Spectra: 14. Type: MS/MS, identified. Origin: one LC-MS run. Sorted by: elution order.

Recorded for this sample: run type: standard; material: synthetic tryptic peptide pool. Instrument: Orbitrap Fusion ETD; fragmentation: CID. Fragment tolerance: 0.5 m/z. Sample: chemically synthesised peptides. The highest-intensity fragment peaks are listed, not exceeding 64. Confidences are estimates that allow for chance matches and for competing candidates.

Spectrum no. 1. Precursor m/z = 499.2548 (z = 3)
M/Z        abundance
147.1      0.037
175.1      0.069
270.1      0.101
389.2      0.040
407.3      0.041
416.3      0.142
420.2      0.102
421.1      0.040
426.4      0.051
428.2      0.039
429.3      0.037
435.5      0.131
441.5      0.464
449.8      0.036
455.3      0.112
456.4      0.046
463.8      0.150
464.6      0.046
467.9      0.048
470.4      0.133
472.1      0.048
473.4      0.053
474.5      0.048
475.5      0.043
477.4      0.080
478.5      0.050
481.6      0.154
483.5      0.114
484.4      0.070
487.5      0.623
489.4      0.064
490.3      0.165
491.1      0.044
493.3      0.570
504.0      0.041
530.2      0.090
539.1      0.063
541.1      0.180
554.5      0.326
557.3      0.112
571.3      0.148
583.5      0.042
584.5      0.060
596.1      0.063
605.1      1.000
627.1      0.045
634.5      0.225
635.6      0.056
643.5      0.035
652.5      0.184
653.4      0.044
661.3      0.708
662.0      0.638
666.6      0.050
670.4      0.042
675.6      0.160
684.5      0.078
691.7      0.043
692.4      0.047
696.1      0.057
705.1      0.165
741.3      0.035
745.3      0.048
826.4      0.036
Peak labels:
b2 175.1
b3-H2O 270.1
b4 389.2
y4 420.2
y4 iso1 421.1
y8^2+ or y12-H2O^3+ 435.5
y12^3+ 441.5
b9^2+ or y13^3+ 470.4
b5 490.3
parent-H2O^3+ 493.3
b10-NH3^2+ or b10-H2O^2+ 530.2
y10^2+ 554.5
y5 557.3
y11^2+ 605.1
y12-H2O^2+ or y6-H2O 652.5
y12^2+ 661.3
y6 670.4
b13^2+ 675.6
y13^2+ 705.1
y7 741.3
b8 826.4
Assignment: SSLTTHQAIHSGEK 0.99
PTMs: none; Elemental formula: C62H102N20O23; Mass error: -0.1 ppm; Bond coverage: 10 of 13

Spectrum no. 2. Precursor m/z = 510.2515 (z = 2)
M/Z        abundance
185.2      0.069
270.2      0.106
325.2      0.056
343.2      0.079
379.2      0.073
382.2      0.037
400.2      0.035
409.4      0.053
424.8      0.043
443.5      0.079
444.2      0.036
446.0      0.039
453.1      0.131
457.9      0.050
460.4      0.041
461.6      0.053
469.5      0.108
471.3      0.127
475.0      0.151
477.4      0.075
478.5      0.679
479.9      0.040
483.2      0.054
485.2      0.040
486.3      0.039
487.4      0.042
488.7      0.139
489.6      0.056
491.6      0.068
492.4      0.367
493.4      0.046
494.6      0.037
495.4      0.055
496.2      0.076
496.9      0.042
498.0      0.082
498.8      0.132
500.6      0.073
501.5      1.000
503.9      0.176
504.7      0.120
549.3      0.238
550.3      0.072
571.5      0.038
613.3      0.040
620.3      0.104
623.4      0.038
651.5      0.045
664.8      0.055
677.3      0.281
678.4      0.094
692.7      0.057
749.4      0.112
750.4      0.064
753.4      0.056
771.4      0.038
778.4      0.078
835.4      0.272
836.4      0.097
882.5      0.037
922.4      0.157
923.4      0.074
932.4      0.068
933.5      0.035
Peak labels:
b2 185.2
b4-H2O 325.2
b4 343.2
y3 379.2
b5-H2O 382.2
b5 400.2
b6 471.3
y4 492.4
y4 iso1 493.4
parent-H2O^2+ 501.5
y5 549.3
y5 iso1 550.3
a8 613.3
y6 620.3
b8-H2O 623.4
y7 677.3
y7 iso1 678.4
y8 778.4
y9 835.4
y9 iso1 836.4
y10 922.4
y10 iso1 923.4
Assignment: PSGTGAGIM(+15.99)GR 0.99
PTMs: oxidation on M9; Elemental formula: C40H70N14O15S; Mass error: +1.8 ppm; Bond coverage: 8 of 10

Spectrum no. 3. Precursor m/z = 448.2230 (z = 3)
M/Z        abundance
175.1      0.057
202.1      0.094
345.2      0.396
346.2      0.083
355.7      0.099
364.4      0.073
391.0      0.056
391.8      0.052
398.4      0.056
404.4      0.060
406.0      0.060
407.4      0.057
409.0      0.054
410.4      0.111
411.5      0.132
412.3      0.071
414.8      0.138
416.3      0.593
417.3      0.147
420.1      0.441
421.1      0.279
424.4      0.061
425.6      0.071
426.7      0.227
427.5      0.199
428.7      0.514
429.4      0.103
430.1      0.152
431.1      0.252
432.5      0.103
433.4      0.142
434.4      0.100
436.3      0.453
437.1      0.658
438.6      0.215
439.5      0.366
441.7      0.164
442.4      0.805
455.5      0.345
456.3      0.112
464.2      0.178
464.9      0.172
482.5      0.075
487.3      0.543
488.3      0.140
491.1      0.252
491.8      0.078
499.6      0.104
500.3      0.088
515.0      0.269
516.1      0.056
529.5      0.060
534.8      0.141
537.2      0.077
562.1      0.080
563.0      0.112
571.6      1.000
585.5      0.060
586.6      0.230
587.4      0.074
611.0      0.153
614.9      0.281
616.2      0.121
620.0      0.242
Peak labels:
y1 175.1
b2 202.1
y3 345.2
y4 416.3
y4 iso1 417.3
b7^2+ 428.7
parent-H2O^3+ 442.4
b8^2+ 464.2
y5 487.3
y5 iso1 488.3
b9^2+ 499.6
y9^2+ 515.0
y10^2+ 571.6
y11^2+ 614.9
Assignment: NSLHM(+15.99)QEAAGIR 0.99
PTMs: oxidation on M5; Elemental formula: C54H91N19O19S; Mass error: +0.9 ppm; Bond coverage: 7 of 11

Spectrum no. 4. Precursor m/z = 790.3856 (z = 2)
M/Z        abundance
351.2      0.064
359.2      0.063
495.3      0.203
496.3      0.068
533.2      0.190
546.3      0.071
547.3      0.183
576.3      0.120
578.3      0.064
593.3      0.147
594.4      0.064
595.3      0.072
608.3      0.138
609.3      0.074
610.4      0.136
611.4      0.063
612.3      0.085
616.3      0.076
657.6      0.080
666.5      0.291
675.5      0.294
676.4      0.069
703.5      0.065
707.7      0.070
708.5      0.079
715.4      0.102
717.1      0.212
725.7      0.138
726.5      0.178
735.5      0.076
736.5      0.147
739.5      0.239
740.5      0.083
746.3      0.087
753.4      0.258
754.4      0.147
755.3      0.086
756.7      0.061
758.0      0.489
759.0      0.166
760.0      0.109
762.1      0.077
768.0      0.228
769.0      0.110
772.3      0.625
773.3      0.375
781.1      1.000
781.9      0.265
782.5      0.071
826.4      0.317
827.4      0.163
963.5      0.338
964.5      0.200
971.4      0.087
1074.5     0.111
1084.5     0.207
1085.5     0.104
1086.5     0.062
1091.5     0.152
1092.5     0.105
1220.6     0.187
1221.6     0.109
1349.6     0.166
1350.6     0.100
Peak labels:
y3 351.2
b3 359.2
y5 495.3
y5 iso1 496.3
y10^2+ 546.3
y6 608.3
b5 616.3
y12^2+ 675.5
b13^2+ 717.1
y7 or y13^2+ 739.5
b6 753.4
b6 iso1 754.4
parent-H2O^2+ 781.1
y8 826.4
y8 iso1 827.4
y9 963.5
y9 iso1 964.5
b8 971.4
y10-NH3 1074.5
b9 1084.5
b9 iso1 1085.5
y10 1091.5
y10 iso1 1092.5
y11 1220.6
y11 iso1 1221.6
y12 1349.6
y12 iso1 1350.6
Assignment: TKEEQHSMLGSGFK as its M+1 isotope 0.99
PTMs: none; Elemental formula: C67H107N19O23S; Bond coverage: 9 of 13

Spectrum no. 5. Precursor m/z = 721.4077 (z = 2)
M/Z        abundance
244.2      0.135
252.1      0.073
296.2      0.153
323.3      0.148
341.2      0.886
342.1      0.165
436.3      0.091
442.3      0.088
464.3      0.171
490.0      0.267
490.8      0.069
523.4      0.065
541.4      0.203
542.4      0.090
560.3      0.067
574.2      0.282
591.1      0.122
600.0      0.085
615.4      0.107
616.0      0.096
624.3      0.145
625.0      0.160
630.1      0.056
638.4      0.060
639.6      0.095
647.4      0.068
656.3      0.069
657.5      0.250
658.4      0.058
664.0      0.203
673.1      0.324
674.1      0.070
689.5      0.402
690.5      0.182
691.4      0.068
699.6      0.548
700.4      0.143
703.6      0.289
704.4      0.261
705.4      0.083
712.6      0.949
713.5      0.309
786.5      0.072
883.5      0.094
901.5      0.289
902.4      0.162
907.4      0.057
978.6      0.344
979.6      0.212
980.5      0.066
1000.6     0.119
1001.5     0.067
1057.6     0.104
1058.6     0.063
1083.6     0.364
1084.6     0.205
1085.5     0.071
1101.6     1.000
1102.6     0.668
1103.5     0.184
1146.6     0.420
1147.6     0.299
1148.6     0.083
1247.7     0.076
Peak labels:
y2 244.2
b3 296.2
y3-H2O 323.3
y3 341.2
a5 436.3
y4 442.3
b5 464.3
y9^2+ 490.0
y5-H2O 523.4
y5 541.4
y5 iso1 542.4
b12^2+ 600.0
y12^2+ 624.3
y6-H2O 638.4
y6 656.3
b7 658.4
y13^2+ 673.1
parent-H2O^2+ 712.6
b8 786.5
b9-H2O 883.5
b9 901.5
b9 iso1 902.4
y9 978.6
y9 iso1 979.6
b10 1000.6
b10 iso1 1001.5
b11-H2O 1083.6
b11 1101.6
b11 iso1 1102.6
y11 1146.6
y11 iso1 1147.6
y12 1247.7
Assignment: PPTPAPPKDVTPPK 0.99
PTMs: none; Elemental formula: C67H108N16O19; Mass error: +2.2 ppm; Bond coverage: 10 of 13

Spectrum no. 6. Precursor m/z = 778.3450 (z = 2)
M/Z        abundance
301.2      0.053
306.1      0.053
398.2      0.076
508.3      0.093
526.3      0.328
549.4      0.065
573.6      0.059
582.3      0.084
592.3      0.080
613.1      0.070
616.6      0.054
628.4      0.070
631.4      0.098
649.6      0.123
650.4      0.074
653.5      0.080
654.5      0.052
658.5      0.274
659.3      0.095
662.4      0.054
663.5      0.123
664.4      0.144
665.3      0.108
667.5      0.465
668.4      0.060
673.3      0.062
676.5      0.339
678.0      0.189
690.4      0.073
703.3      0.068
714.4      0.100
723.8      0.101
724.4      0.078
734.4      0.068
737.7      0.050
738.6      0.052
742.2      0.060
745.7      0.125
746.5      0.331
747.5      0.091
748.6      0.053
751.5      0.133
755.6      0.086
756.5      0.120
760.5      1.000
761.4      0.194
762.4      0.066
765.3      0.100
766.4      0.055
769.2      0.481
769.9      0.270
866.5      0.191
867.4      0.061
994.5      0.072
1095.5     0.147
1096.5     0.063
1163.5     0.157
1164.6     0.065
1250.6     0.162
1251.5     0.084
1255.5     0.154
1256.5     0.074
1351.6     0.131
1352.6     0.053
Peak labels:
b3 301.2
y2 306.1
y4 549.4
b10^2+ 582.3
y10^2+ 628.4
y5 664.4
b12-H2O^2+ 667.5
b6-NH3 673.3
b12^2+ 676.5
y11^2+ 678.0
y6 765.3
y6 iso1 766.4
parent-H2O^2+ 769.2
y7 866.5
y7 iso1 867.4
y8 994.5
y9 1095.5
y9 iso1 1096.5
b10 1163.5
b10 iso1 1164.6
b11 1250.6
b11 iso1 1251.5
y10 1255.5
y10 iso1 1256.5
b12 1351.6
b12 iso1 1352.6
Assignment: SNVC(+57.02)TQTTDRSTW 0.99
PTMs: carbamidomethylation on C4; Elemental formula: C62H98N20O25S; Mass error: +1.4 ppm; Bond coverage: 11 of 12

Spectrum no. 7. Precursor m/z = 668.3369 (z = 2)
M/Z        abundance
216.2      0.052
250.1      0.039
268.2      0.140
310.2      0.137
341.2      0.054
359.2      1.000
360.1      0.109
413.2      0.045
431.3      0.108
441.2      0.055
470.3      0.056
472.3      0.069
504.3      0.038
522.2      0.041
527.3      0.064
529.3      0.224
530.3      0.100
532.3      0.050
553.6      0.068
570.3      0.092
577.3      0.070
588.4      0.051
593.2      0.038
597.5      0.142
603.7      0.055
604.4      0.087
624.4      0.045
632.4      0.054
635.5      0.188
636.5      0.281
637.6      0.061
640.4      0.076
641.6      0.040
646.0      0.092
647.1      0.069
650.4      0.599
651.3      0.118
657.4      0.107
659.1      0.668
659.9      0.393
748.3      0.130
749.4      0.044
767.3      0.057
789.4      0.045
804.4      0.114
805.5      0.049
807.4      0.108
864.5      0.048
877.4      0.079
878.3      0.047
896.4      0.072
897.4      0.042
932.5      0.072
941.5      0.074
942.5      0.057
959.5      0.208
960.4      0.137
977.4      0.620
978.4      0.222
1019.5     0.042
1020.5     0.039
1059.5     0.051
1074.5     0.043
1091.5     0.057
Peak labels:
y3-H2O 341.2
y3 359.2
y3 iso1 360.1
y4 472.3
a6 504.3
y5 529.3
y5 iso1 530.3
b6 532.3
y11^2+ 597.5
y6-NH3 640.4
y6-NH3 iso1 641.6
y6 657.4
parent-H2O^2+ 659.1
b8-H2O 789.4
y7 804.4
y7 iso1 805.5
b8 807.4
b9 864.5
y8 932.5
b10-H2O 959.5
b10 977.4
b10 iso1 978.4
y9 1019.5
b11 1074.5
Assignment: AASSSQFQGLPSR 0.99
PTMs: none; Elemental formula: C56H90N18O20; Mass error: +1.0 ppm; Bond coverage: 9 of 12

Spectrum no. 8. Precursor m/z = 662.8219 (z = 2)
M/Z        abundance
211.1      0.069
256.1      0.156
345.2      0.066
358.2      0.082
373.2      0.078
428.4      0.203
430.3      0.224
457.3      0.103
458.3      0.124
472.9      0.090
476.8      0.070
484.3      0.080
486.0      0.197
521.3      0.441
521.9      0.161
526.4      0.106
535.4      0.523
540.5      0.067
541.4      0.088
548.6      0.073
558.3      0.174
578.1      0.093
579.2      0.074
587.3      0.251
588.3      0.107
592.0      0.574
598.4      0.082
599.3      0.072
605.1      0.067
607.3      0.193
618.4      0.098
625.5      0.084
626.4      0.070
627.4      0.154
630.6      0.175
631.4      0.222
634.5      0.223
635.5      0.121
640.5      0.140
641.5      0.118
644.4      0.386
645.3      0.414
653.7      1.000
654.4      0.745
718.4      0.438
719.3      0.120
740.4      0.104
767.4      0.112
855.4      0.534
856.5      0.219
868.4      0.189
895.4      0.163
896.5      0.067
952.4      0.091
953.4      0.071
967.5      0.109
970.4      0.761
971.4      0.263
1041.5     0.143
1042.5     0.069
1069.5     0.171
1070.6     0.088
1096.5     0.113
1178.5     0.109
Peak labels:
b3 256.1
y3 373.2
y7^2+ 428.4
y4 430.3
y8^2+ 486.0
y9^2+ 535.4
y5 558.3
y10^2+ 592.0
b6 607.3
y11^2+ 627.4
parent-H2O^2+ 653.7
y6 718.4
y6 iso1 719.3
b7 767.4
y7 855.4
y7 iso1 856.5
b8 895.4
b8 iso1 896.5
b9 952.4
y8 970.4
y8 iso1 971.4
y9 1069.5
y9 iso1 1070.6
Assignment: AALVDHC(+57.02)QGPTR 0.90
PTMs: carbamidomethylation on C7; Elemental formula: C54H89N19O18S; Mass error: -4.6 ppm; Bond coverage: 9 of 11

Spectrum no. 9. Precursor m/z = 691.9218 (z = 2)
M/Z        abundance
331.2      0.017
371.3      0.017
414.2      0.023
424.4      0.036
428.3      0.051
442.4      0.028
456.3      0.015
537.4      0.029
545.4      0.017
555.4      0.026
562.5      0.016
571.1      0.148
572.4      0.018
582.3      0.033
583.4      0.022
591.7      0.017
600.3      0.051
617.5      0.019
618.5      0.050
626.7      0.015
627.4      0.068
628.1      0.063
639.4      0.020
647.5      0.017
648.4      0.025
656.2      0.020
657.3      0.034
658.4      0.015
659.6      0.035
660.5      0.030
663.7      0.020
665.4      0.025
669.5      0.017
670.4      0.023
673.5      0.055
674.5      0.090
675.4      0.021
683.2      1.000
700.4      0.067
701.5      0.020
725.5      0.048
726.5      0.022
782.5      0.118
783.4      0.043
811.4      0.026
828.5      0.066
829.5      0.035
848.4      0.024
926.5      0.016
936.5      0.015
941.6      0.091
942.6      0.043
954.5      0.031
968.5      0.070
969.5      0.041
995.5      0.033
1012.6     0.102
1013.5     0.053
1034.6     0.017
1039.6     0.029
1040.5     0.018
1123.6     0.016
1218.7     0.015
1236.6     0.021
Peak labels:
y3 331.2
a4 414.2
b4-H2O 424.4
b4 442.4
b5-H2O 537.4
b5 555.4
y11^2+ 571.1
y12^2+ 627.4
b6-H2O 665.4
parent-H2O^2+ 683.2
y7 700.4
y7 iso1 701.5
y8-NH3 811.4
y8 828.5
y8 iso1 829.5
y9 941.6
y9 iso1 942.6
y10-NH3 995.5
y10 1012.6
y10 iso1 1013.5
b12 1236.6
Assignment: EIKALQGQLAALK 0.99
PTMs: none; Elemental formula: C62H111N17O18; Mass error: -0.2 ppm; Bond coverage: 8 of 12

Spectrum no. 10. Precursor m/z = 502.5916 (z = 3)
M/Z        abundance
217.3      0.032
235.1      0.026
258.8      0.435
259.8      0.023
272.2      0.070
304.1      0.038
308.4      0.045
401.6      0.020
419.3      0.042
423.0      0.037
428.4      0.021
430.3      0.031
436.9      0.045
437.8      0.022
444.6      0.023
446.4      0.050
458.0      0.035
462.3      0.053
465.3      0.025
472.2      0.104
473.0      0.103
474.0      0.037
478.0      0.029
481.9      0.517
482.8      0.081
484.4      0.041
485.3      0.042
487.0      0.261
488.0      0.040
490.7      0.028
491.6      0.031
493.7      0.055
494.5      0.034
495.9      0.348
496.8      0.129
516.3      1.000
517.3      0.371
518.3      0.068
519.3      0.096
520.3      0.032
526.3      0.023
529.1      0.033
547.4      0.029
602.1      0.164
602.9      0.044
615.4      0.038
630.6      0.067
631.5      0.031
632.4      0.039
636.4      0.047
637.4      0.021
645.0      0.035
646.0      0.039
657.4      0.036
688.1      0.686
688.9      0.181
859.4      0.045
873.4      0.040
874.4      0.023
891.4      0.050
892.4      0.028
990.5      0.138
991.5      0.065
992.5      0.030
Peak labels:
y4^2+ 258.8
y2 272.2
b3 304.1
y3 419.3
b5 472.2
b10-H2O^2+ 487.0
b10^2+ 495.9
y4 516.3
y4 iso1 517.3
b6 529.1
y11^2+ 602.1
y5 615.4
y13^2+ 688.1
b9-H2O 873.4
b9 891.4
b9 iso1 892.4
b10 990.5
b10 iso1 991.5
Assignment: MN(+0.98)GPAGKSFVPFPR 0.98
PTMs: deamidation on N2; Elemental formula: C69H104N18O18S; Mass error: +2.2 ppm; Bond coverage: 8 of 13

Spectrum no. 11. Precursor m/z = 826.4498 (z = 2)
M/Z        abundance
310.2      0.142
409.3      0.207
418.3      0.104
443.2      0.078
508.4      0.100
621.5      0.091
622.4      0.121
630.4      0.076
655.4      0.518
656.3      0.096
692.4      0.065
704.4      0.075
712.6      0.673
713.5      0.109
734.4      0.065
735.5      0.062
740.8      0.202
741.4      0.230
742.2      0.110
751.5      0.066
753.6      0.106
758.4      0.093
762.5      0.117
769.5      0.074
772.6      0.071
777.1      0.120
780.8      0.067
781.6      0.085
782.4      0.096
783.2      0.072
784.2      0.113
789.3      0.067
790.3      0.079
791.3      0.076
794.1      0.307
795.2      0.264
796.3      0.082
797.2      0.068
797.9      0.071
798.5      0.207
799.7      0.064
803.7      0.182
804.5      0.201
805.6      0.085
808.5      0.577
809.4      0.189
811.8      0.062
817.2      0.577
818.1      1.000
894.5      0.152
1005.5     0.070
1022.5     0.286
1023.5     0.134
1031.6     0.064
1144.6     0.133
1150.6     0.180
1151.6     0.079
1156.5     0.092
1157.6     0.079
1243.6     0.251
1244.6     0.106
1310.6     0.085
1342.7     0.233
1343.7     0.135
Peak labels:
y2 310.2
y3 409.3
y4 508.4
y5 621.5
b10^2+ 622.4
b5 630.4
y11^2+ 712.6
y6 734.4
b6-NH3 741.4
b6-NH3 iso1 742.2
b12^2+ 753.6
b6 758.4
y12^2+ 777.1
parent-H2O^2+ 817.2
y7 894.5
y8-NH3 1005.5
y8 1022.5
y8 iso1 1023.5
b8 1031.6
b9 1144.6
y9 1150.6
y9 iso1 1151.6
b10 1243.6
b10 iso1 1244.6
y10 1310.6
b11 1342.7
b11 iso1 1343.7
Assignment: VELC(+57.02)KQC(+57.02)LLVVYK 0.99
PTMs: carbamidomethylation on C4 and carbamidomethylation on C7; Elemental formula: C74H126N18O20S2; Mass error: +0.8 ppm; Bond coverage: 12 of 12

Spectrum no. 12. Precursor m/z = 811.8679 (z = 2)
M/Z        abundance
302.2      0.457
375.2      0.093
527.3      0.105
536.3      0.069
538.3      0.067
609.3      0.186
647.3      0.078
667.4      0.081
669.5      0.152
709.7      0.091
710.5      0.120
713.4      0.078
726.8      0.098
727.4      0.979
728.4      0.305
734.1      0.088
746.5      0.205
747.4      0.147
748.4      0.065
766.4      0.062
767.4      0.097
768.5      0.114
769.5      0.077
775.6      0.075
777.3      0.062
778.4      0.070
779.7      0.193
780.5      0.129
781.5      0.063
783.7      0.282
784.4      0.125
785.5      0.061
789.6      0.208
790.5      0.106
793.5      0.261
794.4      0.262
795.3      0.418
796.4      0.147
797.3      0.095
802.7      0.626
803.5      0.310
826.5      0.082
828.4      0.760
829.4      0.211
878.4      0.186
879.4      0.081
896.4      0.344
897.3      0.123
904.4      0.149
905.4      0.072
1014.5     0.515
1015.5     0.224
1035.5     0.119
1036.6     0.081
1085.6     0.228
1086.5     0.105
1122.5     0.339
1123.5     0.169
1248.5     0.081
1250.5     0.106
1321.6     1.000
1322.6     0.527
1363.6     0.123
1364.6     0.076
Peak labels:
y2 302.2
b3 375.2
b4 538.3
b5 609.3
y6 727.4
y6 iso1 728.4
y12^2+ 746.5
a6 767.4
b6-H2O 777.3
b6-NH3 778.4
b6 795.3
b6 iso1 796.4
parent-H2O^2+ 802.7
y7 828.4
y7 iso1 829.4
b7-H2O 878.4
b7 896.4
b7 iso1 897.3
y8 1014.5
y8 iso1 1015.5
y9 1085.6
y9 iso1 1086.5
y10 1248.5
b10 1250.5
b11 1321.6
b11 iso1 1322.6
y11 1363.6
y11 iso1 1364.6
Assignment: MQDYAWTPKEAPW 0.99
PTMs: none; Elemental formula: C76H103N17O21S; Mass error: -1.4 ppm; Bond coverage: 9 of 12

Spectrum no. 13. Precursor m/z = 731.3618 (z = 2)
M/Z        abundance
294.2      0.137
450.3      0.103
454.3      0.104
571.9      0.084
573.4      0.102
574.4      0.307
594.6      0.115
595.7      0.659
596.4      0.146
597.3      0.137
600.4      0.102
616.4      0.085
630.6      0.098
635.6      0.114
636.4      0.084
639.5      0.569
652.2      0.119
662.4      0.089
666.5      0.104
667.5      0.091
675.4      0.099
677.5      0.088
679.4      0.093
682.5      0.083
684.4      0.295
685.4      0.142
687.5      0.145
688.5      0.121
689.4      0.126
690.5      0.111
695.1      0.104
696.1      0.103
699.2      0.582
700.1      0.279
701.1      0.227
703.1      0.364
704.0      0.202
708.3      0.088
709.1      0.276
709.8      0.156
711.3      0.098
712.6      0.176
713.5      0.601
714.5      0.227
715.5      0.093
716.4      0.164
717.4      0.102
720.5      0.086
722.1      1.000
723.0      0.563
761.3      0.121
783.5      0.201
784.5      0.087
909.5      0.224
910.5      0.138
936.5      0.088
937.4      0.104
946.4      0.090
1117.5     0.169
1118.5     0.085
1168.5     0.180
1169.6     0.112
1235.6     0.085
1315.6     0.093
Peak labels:
y2 294.2
y4 450.3
y11^2+ 639.5
b6 679.4
y6 684.4
y6 iso1 685.4
parent-H2O^2+ 722.1
b7-NH3 761.3
y7 783.5
y7 iso1 784.5
y8 946.4
y10 1117.5
y10 iso1 1118.5
b11 1168.5
b11 iso1 1169.6
b12 1315.6
Assignment: ALC(+57.02)GNYVSFGVFK 0.99
PTMs: carbamidomethylation on C3; Elemental formula: C68H100N16O18S; Mass error: -2.2 ppm; Bond coverage: 8 of 12

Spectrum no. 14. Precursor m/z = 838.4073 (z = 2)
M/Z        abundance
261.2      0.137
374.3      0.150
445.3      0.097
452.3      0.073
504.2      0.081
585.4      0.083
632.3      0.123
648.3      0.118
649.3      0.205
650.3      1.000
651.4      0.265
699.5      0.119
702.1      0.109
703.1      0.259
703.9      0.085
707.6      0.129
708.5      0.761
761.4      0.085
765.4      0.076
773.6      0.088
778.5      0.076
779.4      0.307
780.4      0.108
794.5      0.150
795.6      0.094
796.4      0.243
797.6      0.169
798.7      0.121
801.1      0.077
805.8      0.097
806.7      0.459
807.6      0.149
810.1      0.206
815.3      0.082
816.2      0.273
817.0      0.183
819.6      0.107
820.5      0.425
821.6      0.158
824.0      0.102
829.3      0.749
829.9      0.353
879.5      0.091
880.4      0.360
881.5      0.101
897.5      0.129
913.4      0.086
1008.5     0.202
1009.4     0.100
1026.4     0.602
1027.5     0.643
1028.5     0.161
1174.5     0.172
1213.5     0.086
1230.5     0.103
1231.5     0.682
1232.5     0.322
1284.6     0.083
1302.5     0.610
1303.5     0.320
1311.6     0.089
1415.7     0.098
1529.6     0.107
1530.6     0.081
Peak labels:
b2 261.2
b3 374.3
b4 445.3
y3 452.3
y5-H2O or b6-NH3 632.3
b6 649.3
y5 650.3
y5 iso1 651.4
y12-H2O^2+ 699.5
y12^2+ 708.5
y6-H2O 761.4
b7-H2O 778.5
y6 779.4
y6 iso1 780.4
b7 796.4
parent-H2O^2+ 829.3
b8-H2O 879.5
y7 880.4
y7 iso1 881.5
b8 897.5
b9-H2O 1008.5
b9 1026.4
y8 1027.5
y8 iso1 1028.5
y9 1174.5
y10-H2O 1213.5
y10 1231.5
y10 iso1 1232.5
y11-H2O 1284.6
y11 1302.5
y11 iso1 1303.5
b12 1311.6
y12 1415.7
b13 1529.6
b13 iso1 1530.6
Assignment: FLIAGM(+15.99)FTEPTSW(+31.99)K 0.90
PTMs: oxidation on M6 and dioxidation on W13; Elemental formula: C78H114N16O23S; Mass error: +2.2 ppm; Bond coverage: 11 of 13